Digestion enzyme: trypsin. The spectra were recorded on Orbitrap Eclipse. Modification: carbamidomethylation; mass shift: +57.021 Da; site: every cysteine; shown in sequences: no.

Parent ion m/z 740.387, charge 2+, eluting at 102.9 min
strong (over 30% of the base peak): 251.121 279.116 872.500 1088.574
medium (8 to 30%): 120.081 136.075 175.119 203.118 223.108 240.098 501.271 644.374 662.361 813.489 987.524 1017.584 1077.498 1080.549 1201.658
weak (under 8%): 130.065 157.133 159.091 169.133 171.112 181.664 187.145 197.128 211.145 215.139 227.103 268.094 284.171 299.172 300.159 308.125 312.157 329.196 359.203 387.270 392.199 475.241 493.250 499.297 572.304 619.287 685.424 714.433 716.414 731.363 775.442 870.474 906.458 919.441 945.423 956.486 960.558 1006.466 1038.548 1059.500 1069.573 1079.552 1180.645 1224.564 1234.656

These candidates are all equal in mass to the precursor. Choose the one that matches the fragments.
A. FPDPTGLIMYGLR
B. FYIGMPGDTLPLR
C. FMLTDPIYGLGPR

C. b and y ions matched: 1 for A, 1 for B and 12 for C.

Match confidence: 99%
Ion assignments:
120.081  immonium F
136.075  immonium Y
171.112  internal-GL
175.119  y1
187.145  internal-LT-CO
197.128  internal-LT-H2O
211.145  internal-PI
215.139  internal-LT
251.121  a2
279.116  b2
329.196  y3
392.199  b3
475.241  b4-H2O
493.250  b4
499.297  y5
662.361  y6
775.442  y7
872.500  y8
987.524  y9
1088.574  y10
1201.658  y11